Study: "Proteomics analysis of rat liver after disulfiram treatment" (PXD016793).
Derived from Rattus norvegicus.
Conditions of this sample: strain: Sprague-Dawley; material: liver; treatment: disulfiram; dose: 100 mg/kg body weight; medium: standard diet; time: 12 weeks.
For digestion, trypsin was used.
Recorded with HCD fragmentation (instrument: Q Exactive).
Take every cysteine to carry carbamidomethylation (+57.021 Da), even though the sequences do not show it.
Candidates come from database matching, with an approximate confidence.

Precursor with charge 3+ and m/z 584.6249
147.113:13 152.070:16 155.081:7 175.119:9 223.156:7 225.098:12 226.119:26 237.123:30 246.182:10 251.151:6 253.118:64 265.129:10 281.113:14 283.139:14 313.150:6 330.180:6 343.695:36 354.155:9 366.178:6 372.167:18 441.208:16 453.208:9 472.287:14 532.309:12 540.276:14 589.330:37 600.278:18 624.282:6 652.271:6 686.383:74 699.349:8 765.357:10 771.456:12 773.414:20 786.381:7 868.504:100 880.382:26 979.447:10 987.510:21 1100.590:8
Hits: none found